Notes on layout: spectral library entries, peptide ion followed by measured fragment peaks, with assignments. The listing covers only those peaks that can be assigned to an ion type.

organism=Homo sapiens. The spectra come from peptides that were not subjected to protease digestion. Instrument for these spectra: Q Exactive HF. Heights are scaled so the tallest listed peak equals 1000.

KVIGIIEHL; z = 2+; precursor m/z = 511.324
m/z=72.0816; y=210; assignment=immonium V
m/z=84.0450; y=38; assignment=immonium E-H2O
m/z=84.0815; y=1000; assignment=immonium K-NH3
m/z=86.0972; y=740; assignment=immonium L/I
m/z=101.1079; y=77; assignment=a1
m/z=102.0555; y=62; assignment=immonium E
m/z=110.0718; y=489; assignment=immonium H
m/z=132.1022; y=65; assignment=y1
m/z=210.1608; y=50; assignment=b2-H2O
m/z=211.1448; y=55; assignment=b2-NH3
m/z=228.1714; y=174; assignment=b2
m/z=249.0979; y=43; assignment=int EH-H2O
m/z=251.1513; y=51; assignment=y2-H2O
m/z=267.1096; y=154; assignment=int EH
m/z=269.1610; y=803; assignment=y2
m/z=284.1975; y=71; assignment=int IGI
m/z=323.2442; y=52; assignment=b3-H2O
m/z=380.1933; y=334; assignment=y3-H2O
m/z=398.2043; y=240; assignment=y3
m/z=663.3830; y=124; assignment=y6-H2O
m/z=681.3945; y=243; assignment=y6
m/z=753.4893; y=95; assignment=b7
m/z=794.4781; y=891; assignment=y7
m/z=893.5475; y=140; assignment=y8
Estimated confidence: very strong, 99%

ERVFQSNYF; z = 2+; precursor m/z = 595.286
m/z=84.0453; y=113; assignment=immonium E-H2O
m/z=87.0563; y=33; assignment=immonium N
m/z=101.0716; y=56; assignment=immonium Q
m/z=102.0555; y=37; assignment=a1
m/z=120.0813; y=434; assignment=immonium F
m/z=136.0761; y=964; assignment=immonium Y
m/z=166.0866; y=374; assignment=y1
m/z=184.0734; y=41; assignment=int SN-H2O
m/z=202.0827; y=36; assignment=int SN
m/z=269.1256; y=45; assignment=b2-NH3
m/z=329.1514; y=129; assignment=y2
m/z=532.2913; y=101; assignment=b4
m/z=660.3476; y=277; assignment=b5
m/z=833.4287; y=98; assignment=a7
m/z=843.4180; y=59; assignment=b7-H2O
m/z=861.4235; y=1000; assignment=b7
m/z=996.4907; y=286; assignment=a8
m/z=1024.4862; y=99; assignment=b8
Estimated confidence: strong, 95%